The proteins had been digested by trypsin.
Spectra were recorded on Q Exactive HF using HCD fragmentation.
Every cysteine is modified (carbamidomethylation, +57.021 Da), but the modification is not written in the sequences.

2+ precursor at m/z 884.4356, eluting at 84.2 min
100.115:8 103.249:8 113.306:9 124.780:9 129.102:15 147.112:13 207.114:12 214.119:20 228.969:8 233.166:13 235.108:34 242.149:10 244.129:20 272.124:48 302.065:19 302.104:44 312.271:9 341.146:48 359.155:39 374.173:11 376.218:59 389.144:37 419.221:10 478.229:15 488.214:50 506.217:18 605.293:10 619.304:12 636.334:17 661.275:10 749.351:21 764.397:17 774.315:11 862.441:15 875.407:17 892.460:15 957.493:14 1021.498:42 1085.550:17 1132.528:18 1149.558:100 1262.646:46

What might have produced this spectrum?
DGVSFIQEQQM(ox)LTQK
Chance of being right: 99%

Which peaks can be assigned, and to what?
y1 147.11
y3 376.22
y5 636.33
y6 764.40
y7 892.46
y8 1021.50
y9 1149.56
y10 1262.65
b3 272.12
b4 359.16
b5 506.22
b6 619.30
b10 1132.53
y1-H2O 129.10
b4-H2O 341.15
b5-H2O 488.21
a3 244.13
a5 478.23
int SF-CO 207.11
int SF 235.11
int IQ 242.15

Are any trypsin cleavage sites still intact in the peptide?
None present.

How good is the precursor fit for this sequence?
Theoretical m/z = 884.4327, thus error = +3.2 ppm.

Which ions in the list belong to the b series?
b3, b4, b5, b6 and b10.